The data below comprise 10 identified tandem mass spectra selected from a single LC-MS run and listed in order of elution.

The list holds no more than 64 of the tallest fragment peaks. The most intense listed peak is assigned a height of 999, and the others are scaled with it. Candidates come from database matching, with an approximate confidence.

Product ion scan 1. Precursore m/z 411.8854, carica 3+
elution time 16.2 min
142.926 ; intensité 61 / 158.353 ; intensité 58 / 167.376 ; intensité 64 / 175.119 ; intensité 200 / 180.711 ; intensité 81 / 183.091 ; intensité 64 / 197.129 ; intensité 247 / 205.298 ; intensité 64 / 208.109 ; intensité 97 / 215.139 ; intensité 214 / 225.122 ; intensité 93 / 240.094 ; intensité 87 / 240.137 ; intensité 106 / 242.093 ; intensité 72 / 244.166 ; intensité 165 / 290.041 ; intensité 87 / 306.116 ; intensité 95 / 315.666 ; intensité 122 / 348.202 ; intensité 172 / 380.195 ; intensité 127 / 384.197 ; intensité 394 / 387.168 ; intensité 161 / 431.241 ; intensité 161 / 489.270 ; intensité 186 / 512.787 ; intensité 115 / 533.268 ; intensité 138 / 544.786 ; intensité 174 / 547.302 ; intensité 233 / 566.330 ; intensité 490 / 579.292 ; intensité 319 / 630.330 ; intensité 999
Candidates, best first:
* GAQPLHPAAM[Oxidation]PK - very likely
Backbone bonds with an ion: 5 of 11
Ion assignments:
142.926 ; intensité 61 n/a / 158.353 ; intensité 58 n/a / 167.376 ; intensité 64 n/a / 175.119 ; intensité 200 n/a / 180.711 ; intensité 81 n/a / 183.091 ; intensité 64 n/a / 197.129 ; intensité 247 n/a / 205.298 ; intensité 64 n/a / 208.109 ; intensité 97 n/a / 215.139 ; intensité 214 n/a / 225.122 ; intensité 93 n/a / 240.094 ; intensité 87 b3-NH3 / 240.137 ; intensité 106 n/a / 242.093 ; intensité 72 n/a / 244.166 ; intensité 165 y2 / 290.041 ; intensité 87 n/a / 306.116 ; intensité 95 n/a / 315.666 ; intensité 122 y6^2 / 348.202 ; intensité 172 int(PLH) / 380.195 ; intensité 127 n/a / 384.197 ; intensité 394 y7^2 / 387.168 ; intensité 161 int(PAAM[Oxidation]) / 431.241 ; intensité 161 n/a / 489.270 ; intensité 186 y9^2 / 512.787 ; intensité 115 n/a / 533.268 ; intensité 138 y5 / 544.786 ; intensité 174 y10-NH3^2 / 547.302 ; intensité 233 n/a / 566.330 ; intensité 490 y6-CH4SO / 579.292 ; intensité 319 n/a / 630.330 ; intensité 999 y6

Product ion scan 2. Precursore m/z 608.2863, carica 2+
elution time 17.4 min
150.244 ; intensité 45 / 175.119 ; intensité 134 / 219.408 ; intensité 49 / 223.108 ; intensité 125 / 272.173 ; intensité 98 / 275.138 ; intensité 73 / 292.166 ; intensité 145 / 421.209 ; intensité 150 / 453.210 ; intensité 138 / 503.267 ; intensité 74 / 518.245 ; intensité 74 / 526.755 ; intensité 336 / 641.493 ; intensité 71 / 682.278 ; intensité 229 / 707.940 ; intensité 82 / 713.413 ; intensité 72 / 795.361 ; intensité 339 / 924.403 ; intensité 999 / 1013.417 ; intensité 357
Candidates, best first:
* YKELNDYDR - near certain
Backbone bonds with an ion: 6 of 8
Ion assignments:
150.244 ; intensité 45 n/a / 175.119 ; intensité 134 y1 / 219.408 ; intensité 49 n/a / 223.108 ; intensité 125 n/a / 272.173 ; intensité 98 n/a / 275.138 ; intensité 73 b2-NH3 / 292.166 ; intensité 145 b2 / 421.209 ; intensité 150 b3 / 453.210 ; intensité 138 y3 / 503.267 ; intensité 74 n/a / 518.245 ; intensité 74 y8-NH3^2 / 526.755 ; intensité 336 y8^2 / 641.493 ; intensité 71 n/a / 682.278 ; intensité 229 y5 / 707.940 ; intensité 82 n/a / 713.413 ; intensité 72 n/a / 795.361 ; intensité 339 y6 / 924.403 ; intensité 999 y7 / 1013.417 ; intensité 357 n/a

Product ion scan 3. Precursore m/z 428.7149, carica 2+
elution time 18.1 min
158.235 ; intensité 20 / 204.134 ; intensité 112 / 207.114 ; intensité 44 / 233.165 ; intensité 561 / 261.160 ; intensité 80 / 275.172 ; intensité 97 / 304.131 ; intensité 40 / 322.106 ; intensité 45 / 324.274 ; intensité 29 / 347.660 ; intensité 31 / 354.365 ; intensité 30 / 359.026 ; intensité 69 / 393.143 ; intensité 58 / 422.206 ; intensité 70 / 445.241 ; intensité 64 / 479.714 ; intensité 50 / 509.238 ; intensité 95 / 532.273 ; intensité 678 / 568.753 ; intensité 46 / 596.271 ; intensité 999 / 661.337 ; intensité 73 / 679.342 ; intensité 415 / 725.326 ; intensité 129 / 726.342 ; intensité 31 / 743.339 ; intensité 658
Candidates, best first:
* IFSSM[Oxidation]AGK - near certain
Backbone bonds with an ion: 6 of 7 | From protein: Probable alpha,alpha-trehalose-phosphate synthase [UDP-forming] 7 (TPS7, Q9LMI0) | Position in protein: 759-766
Ion assignments:
158.235 ; intensité 20 n/a / 204.134 ; intensité 112 y2 / 207.114 ; intensité 44 n/a / 233.165 ; intensité 561 a2 / 261.160 ; intensité 80 b2 / 275.172 ; intensité 97 y3 / 304.131 ; intensité 40 n/a / 322.106 ; intensité 45 int(SSM[Oxidation]) / 324.274 ; intensité 29 n/a / 347.660 ; intensité 31 n/a / 354.365 ; intensité 30 n/a / 359.026 ; intensité 69 n/a / 393.143 ; intensité 58 int(SSM[Oxidation]A) / 422.206 ; intensité 70 y4 / 445.241 ; intensité 64 y5-CH4SO / 479.714 ; intensité 50 n/a / 509.238 ; intensité 95 y5 / 532.273 ; intensité 678 y6-CH4SO / 568.753 ; intensité 46 n/a / 596.271 ; intensité 999 y6 / 661.337 ; intensité 73 n/a / 679.342 ; intensité 415 y7-CH4SO / 725.326 ; intensité 129 y7-H2O / 726.342 ; intensité 31 n/a / 743.339 ; intensité 658 y7

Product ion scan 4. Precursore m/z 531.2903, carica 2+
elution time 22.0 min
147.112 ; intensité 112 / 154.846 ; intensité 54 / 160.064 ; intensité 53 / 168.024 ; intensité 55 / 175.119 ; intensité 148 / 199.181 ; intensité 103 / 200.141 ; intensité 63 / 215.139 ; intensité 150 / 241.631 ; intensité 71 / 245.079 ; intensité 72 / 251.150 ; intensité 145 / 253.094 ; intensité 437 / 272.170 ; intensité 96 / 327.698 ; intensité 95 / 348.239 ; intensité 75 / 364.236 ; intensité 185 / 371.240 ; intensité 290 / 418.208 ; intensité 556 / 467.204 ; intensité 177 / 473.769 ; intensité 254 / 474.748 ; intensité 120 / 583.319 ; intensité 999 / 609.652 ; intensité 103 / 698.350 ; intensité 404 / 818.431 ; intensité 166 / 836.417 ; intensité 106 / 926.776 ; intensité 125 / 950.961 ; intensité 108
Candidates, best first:
* LLHDPDVPR - near certain
Backbone bonds with an ion: 7 of 8
Ion assignments:
147.112 ; intensité 112 n/a / 154.846 ; intensité 54 n/a / 160.064 ; intensité 53 n/a / 168.024 ; intensité 55 n/a / 175.119 ; intensité 148 y1 / 199.181 ; intensité 103 a2 / 200.141 ; intensité 63 n/a / 215.139 ; intensité 150 n/a / 241.631 ; intensité 71 n/a / 245.079 ; intensité 72 n/a / 251.150 ; intensité 145 int(LH) / 253.094 ; intensité 437 int(HD) / 272.170 ; intensité 96 y2 / 327.698 ; intensité 95 n/a / 348.239 ; intensité 75 n/a / 364.236 ; intensité 185 b3 / 371.240 ; intensité 290 y3 / 418.208 ; intensité 556 y7^2 / 467.204 ; intensité 177 n/a / 473.769 ; intensité 254 n/a / 474.748 ; intensité 120 y8^2 / 583.319 ; intensité 999 y5 / 609.652 ; intensité 103 n/a / 698.350 ; intensité 404 y6 / 818.431 ; intensité 166 n/a / 836.417 ; intensité 106 n/a / 926.776 ; intensité 125 n/a / 950.961 ; intensité 108 n/a

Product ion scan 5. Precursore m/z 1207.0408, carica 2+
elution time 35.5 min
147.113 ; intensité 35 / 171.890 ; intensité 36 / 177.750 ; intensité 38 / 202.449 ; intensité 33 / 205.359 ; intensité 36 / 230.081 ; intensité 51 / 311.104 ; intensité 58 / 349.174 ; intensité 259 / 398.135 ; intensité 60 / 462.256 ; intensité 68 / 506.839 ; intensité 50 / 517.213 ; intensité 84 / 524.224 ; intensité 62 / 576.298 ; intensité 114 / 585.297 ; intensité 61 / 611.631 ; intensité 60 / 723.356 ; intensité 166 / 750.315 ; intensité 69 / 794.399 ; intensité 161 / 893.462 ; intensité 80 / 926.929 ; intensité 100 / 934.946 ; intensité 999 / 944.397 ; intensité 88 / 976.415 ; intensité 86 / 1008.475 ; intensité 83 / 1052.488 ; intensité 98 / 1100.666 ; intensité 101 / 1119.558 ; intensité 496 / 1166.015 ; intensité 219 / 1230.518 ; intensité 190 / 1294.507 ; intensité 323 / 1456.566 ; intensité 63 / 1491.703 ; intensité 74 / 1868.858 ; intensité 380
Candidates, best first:
* YM[Oxidation]SFPGSHNQEPEVAFNISDK - near certain
Backbone bonds with an ion: 11 of 20
Ion assignments:
147.113 ; intensité 35 y1 / 171.890 ; intensité 36 n/a / 177.750 ; intensité 38 n/a / 202.449 ; intensité 33 n/a / 205.359 ; intensité 36 n/a / 230.081 ; intensité 51 n/a / 311.104 ; intensité 58 b2 / 349.174 ; intensité 259 y3 / 398.135 ; intensité 60 b3 / 462.256 ; intensité 68 y4 / 506.839 ; intensité 50 n/a / 517.213 ; intensité 84 n/a / 524.224 ; intensité 62 n/a / 576.298 ; intensité 114 y5 / 585.297 ; intensité 61 n/a / 611.631 ; intensité 60 n/a / 723.356 ; intensité 166 y6 / 750.315 ; intensité 69 n/a / 794.399 ; intensité 161 y7 / 893.462 ; intensité 80 y8 / 926.929 ; intensité 100 n/a / 934.946 ; intensité 999 y17^2 / 944.397 ; intensité 88 n/a / 976.415 ; intensité 86 b17^2 / 1008.475 ; intensité 83 y18^2 / 1052.488 ; intensité 98 n/a / 1100.666 ; intensité 101 n/a / 1119.558 ; intensité 496 y10 / 1166.015 ; intensité 219 n/a / 1230.518 ; intensité 190 n/a / 1294.507 ; intensité 323 b11 / 1456.566 ; intensité 63 n/a / 1491.703 ; intensité 74 n/a / 1868.858 ; intensité 380 y17

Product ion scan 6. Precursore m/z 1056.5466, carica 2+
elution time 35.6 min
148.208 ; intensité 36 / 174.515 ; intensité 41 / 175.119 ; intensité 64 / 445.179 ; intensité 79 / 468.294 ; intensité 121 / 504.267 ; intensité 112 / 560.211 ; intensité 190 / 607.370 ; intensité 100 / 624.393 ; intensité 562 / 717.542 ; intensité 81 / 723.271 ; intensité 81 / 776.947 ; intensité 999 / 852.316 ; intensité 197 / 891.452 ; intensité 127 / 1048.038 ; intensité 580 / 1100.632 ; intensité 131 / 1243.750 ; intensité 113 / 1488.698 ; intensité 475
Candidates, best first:
* YGSHDYEPVVLIDRPVPR - very likely
Backbone bonds with an ion: 7 of 17
Ion assignments:
148.208 ; intensité 36 n/a / 174.515 ; intensité 41 n/a / 175.119 ; intensité 64 y1 / 445.179 ; intensité 79 b4 / 468.294 ; intensité 121 y4 / 504.267 ; intensité 112 n/a / 560.211 ; intensité 190 b5 / 607.370 ; intensité 100 y5-NH3 / 624.393 ; intensité 562 y5 / 717.542 ; intensité 81 n/a / 723.271 ; intensité 81 b6 / 776.947 ; intensité 999 y13^2 / 852.316 ; intensité 197 b7 / 891.452 ; intensité 127 n/a / 1048.038 ; intensité 580 parent-NH3^2 / 1100.632 ; intensité 131 n/a / 1243.750 ; intensité 113 y11-NH3 / 1488.698 ; intensité 475 b13

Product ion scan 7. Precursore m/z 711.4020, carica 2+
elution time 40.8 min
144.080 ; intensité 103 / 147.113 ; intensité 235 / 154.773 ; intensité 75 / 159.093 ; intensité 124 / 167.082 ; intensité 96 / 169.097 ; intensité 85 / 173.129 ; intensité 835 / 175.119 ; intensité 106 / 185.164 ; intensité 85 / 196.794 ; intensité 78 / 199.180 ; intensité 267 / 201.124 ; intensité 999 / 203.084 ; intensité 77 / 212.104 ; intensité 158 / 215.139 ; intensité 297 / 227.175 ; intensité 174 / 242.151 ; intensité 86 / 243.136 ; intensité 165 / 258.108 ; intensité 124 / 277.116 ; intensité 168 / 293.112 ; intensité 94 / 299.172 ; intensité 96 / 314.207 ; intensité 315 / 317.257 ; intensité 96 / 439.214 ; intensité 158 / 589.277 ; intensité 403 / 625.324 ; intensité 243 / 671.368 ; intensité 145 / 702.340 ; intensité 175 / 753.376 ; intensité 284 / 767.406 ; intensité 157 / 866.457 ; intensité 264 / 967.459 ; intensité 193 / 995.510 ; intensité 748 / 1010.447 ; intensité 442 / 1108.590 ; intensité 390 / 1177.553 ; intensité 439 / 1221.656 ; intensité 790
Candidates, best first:
* TVLLELQSVYEK - near certain
Backbone bonds with an ion: 8 of 11
Ion assignments:
144.080 ; intensité 103 n/a / 147.113 ; intensité 235 y1 / 154.773 ; intensité 75 n/a / 159.093 ; intensité 124 n/a / 167.082 ; intensité 96 n/a / 169.097 ; intensité 85 n/a / 173.129 ; intensité 835 a2 / 175.119 ; intensité 106 n/a / 185.164 ; intensité 85 n/a / 196.794 ; intensité 78 n/a / 199.180 ; intensité 267 int(LL-CO) / 201.124 ; intensité 999 b2 / 203.084 ; intensité 77 n/a / 212.104 ; intensité 158 n/a / 215.139 ; intensité 297 int(LE-CO) / 227.175 ; intensité 174 int(LL) / 242.151 ; intensité 86 int(LQ) / 243.136 ; intensité 165 int(LE) / 258.108 ; intensité 124 n/a / 277.116 ; intensité 168 n/a / 293.112 ; intensité 94 int(YE) / 299.172 ; intensité 96 n/a / 314.207 ; intensité 315 b3 / 317.257 ; intensité 96 n/a / 439.214 ; intensité 158 y3 / 589.277 ; intensité 403 n/a / 625.324 ; intensité 243 y5 / 671.368 ; intensité 145 n/a / 702.340 ; intensité 175 n/a / 753.376 ; intensité 284 y6 / 767.406 ; intensité 157 n/a / 866.457 ; intensité 264 y7 / 967.459 ; intensité 193 n/a / 995.510 ; intensité 748 y8 / 1010.447 ; intensité 442 n/a / 1108.590 ; intensité 390 y9 / 1177.553 ; intensité 439 n/a / 1221.656 ; intensité 790 y10

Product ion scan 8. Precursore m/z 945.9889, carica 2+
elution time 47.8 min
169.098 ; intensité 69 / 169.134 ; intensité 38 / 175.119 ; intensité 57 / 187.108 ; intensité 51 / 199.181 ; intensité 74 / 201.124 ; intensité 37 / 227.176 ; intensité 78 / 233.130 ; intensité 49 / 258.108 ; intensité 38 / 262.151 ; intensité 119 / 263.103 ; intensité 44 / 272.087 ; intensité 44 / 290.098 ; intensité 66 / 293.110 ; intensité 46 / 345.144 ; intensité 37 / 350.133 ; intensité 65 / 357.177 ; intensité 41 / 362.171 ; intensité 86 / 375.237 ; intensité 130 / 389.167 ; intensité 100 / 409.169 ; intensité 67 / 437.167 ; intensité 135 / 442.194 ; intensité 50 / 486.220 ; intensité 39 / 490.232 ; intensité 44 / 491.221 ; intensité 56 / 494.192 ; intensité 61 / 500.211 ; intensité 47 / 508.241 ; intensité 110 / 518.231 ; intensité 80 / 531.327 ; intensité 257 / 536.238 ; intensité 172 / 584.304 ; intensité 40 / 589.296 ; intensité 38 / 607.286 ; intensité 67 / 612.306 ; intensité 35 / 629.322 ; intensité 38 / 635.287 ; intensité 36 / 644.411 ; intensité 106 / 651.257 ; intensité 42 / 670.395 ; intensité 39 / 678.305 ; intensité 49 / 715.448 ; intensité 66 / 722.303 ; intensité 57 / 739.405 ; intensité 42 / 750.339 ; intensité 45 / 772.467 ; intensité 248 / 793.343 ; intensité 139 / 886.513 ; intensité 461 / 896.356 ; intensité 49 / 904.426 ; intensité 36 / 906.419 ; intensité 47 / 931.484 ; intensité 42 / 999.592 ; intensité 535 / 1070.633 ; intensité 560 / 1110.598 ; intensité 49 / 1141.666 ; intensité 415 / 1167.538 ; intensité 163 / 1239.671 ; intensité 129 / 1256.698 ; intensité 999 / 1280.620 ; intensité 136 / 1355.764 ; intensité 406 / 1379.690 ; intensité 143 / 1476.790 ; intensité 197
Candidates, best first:
* VSSDFVDAALNGAIGVISR - very likely
Backbone bonds with an ion: 15 of 18
Ion assignments:
169.098 ; intensité 69 b2-H2O / 169.134 ; intensité 38 n/a / 175.119 ; intensité 57 y1 / 187.108 ; intensité 51 b2 / 199.181 ; intensité 74 n/a / 201.124 ; intensité 37 int(IS) / 227.176 ; intensité 78 n/a / 233.130 ; intensité 49 n/a / 258.108 ; intensité 38 int(DAA) / 262.151 ; intensité 119 y2 / 263.103 ; intensité 44 int(DF) / 272.087 ; intensité 44 int(SSD-H2O) / 290.098 ; intensité 66 int(SSD) / 293.110 ; intensité 46 n/a / 345.144 ; intensité 37 n/a / 350.133 ; intensité 65 int(SDF) / 357.177 ; intensité 41 int(VDAA) / 362.171 ; intensité 86 int(DFV) / 375.237 ; intensité 130 y3 / 389.167 ; intensité 100 b4 / 409.169 ; intensité 67 n/a / 437.167 ; intensité 135 int(SSDF) / 442.194 ; intensité 50 n/a / 486.220 ; intensité 39 n/a / 490.232 ; intensité 44 n/a / 491.221 ; intensité 56 n/a / 494.192 ; intensité 61 n/a / 500.211 ; intensité 47 n/a / 508.241 ; intensité 110 a5 / 518.231 ; intensité 80 b5-H2O / 531.327 ; intensité 257 y5 / 536.238 ; intensité 172 b5 / 584.304 ; intensité 40 n/a / 589.296 ; intensité 38 n/a / 607.286 ; intensité 67 n/a / 612.306 ; intensité 35 n/a / 629.322 ; intensité 38 n/a / 635.287 ; intensité 36 n/a / 644.411 ; intensité 106 y6 / 651.257 ; intensité 42 n/a / 670.395 ; intensité 39 n/a / 678.305 ; intensité 49 n/a / 715.448 ; intensité 66 y7 / 722.303 ; intensité 57 n/a / 739.405 ; intensité 42 n/a / 750.339 ; intensité 45 b7 / 772.467 ; intensité 248 y8 / 793.343 ; intensité 139 n/a / 886.513 ; intensité 461 y9 / 896.356 ; intensité 49 n/a / 904.426 ; intensité 36 n/a / 906.419 ; intensité 47 n/a / 931.484 ; intensité 42 n/a / 999.592 ; intensité 535 y10 / 1070.633 ; intensité 560 y11 / 1110.598 ; intensité 49 n/a / 1141.666 ; intensité 415 y12 / 1167.538 ; intensité 163 n/a / 1239.671 ; intensité 129 y13-NH3 / 1256.698 ; intensité 999 y13 / 1280.620 ; intensité 136 n/a / 1355.764 ; intensité 406 y14 / 1379.690 ; intensité 143 n/a / 1476.790 ; intensité 197 n/a

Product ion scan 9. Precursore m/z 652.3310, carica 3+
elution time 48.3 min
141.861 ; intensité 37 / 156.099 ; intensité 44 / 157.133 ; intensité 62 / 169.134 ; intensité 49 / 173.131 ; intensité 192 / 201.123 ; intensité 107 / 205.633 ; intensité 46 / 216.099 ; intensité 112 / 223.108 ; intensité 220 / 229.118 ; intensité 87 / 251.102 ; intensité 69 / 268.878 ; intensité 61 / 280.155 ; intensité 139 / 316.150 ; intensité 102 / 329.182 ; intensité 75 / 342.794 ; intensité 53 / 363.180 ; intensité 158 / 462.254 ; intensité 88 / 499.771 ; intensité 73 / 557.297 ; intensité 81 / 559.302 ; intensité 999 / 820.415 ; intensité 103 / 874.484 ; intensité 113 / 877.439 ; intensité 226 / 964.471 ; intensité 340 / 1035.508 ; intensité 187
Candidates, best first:
* SYTNLLDLASGNFPVMGR - very likely
Backbone bonds with an ion: 8 of 17 | From protein: Probable alpha,alpha-trehalose-phosphate synthase [UDP-forming] 7 (TPS7, Q9LMI0) | Position in protein: 5-22
Ion assignments:
141.861 ; intensité 37 n/a / 156.099 ; intensité 44 n/a / 157.133 ; intensité 62 n/a / 169.134 ; intensité 49 n/a / 173.131 ; intensité 192 n/a / 201.123 ; intensité 107 int(LD-CO) / 205.633 ; intensité 46 n/a / 216.099 ; intensité 112 int(TN) / 223.108 ; intensité 220 a2 / 229.118 ; intensité 87 int(LD) / 251.102 ; intensité 69 b2 / 268.878 ; intensité 61 n/a / 280.155 ; intensité 139 y5^2 / 316.150 ; intensité 102 n/a / 329.182 ; intensité 75 int(TNL) / 342.794 ; intensité 53 n/a / 363.180 ; intensité 158 y3 / 462.254 ; intensité 88 y4 / 499.771 ; intensité 73 n/a / 557.297 ; intensité 81 n/a / 559.302 ; intensité 999 y5 / 820.415 ; intensité 103 y7 / 874.484 ; intensité 113 n/a / 877.439 ; intensité 226 y8 / 964.471 ; intensité 340 y9 / 1035.508 ; intensité 187 y10

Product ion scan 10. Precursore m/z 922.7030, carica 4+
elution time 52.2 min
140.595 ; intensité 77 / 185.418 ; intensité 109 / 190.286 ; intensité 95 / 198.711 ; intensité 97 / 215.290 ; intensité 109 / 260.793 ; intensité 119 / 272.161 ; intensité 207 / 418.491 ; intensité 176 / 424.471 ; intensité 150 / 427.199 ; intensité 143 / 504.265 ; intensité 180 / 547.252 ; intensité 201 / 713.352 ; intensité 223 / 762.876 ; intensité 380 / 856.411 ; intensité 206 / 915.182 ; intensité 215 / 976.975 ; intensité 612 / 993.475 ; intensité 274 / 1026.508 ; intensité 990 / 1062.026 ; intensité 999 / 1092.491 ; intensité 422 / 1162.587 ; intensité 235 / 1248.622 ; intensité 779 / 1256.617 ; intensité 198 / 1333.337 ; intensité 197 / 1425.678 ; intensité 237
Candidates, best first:
* SAISETM[Oxidation]ENLVSSSLAVEDALVGLFDHSDHTLQR - very likely
Backbone bonds with an ion: 9 of 33
Ion assignments:
140.595 ; intensité 77 n/a / 185.418 ; intensité 109 n/a / 190.286 ; intensité 95 n/a / 198.711 ; intensité 97 n/a / 215.290 ; intensité 109 n/a / 260.793 ; intensité 119 n/a / 272.161 ; intensité 207 b3 / 418.491 ; intensité 176 n/a / 424.471 ; intensité 150 n/a / 427.199 ; intensité 143 n/a / 504.265 ; intensité 180 n/a / 547.252 ; intensité 201 n/a / 713.352 ; intensité 223 y12^2 / 762.876 ; intensité 380 y13^2 / 856.411 ; intensité 206 y7 / 915.182 ; intensité 215 n/a / 976.975 ; intensité 612 y17^2 / 993.475 ; intensité 274 y8 / 1026.508 ; intensité 990 y18^2 / 1062.026 ; intensité 999 y19^2 / 1092.491 ; intensité 422 b10 / 1162.587 ; intensité 235 n/a / 1248.622 ; intensité 779 n/a / 1256.617 ; intensité 198 n/a / 1333.337 ; intensité 197 n/a / 1425.678 ; intensité 237 y12

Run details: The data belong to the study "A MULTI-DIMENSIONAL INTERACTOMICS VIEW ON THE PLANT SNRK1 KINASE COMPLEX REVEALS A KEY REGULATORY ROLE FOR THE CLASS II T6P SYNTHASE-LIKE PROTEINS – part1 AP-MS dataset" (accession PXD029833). The sample under study is from Arabidopsis thaliana. GSrhino tag affinity purification on IgG magnetic beads from total protein extracts (some with DSP cross-linking or digitonin, or TAP), on-bead or in-solution Trypsin/Lys-C digestion, label-free LC-MS/MS on LTQ Orbitrap Velos or Q Exactive. Peptides were generated by digestion with trypsin.